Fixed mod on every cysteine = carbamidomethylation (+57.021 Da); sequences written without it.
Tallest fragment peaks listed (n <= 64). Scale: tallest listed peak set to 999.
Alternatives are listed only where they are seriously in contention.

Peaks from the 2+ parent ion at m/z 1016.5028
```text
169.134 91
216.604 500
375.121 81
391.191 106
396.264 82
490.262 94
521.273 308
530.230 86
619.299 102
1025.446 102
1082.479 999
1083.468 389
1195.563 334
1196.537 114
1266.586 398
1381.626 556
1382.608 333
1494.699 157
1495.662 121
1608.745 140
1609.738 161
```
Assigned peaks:
391.191  y3 +SER
490.262  y4 +V
619.299  y5 +E
1025.446  y8 +QYD
1082.479  y9 +G
1195.563  y10 +I
1266.586  y11 +A
1381.626  y12 +D
1494.699  y13 +L
1608.745  y14 +N
521.273  b6-NH3
1609.738  y14 13C
Candidate sequences:
- GLGPVNLDAIGQYDEVSER, confident
Modifications: none | Chemical formula: C87H138N24O32 | Error: +0.1 ppm | Intensity explained: 66% | Bond coverage: 10 of 18 | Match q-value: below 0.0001 | Source protein: Chromosome partition protein Smc (smc, A0AAX1K2Y6)

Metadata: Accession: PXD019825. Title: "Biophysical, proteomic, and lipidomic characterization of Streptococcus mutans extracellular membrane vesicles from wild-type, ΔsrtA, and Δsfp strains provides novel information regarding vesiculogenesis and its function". Species sampled: Streptococcus mutans serotype C. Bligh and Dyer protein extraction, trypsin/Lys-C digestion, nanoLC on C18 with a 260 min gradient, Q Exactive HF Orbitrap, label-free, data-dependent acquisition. The protein sample was treated with trypsin for digestion. Acquisition instrument: Q Exactive HF.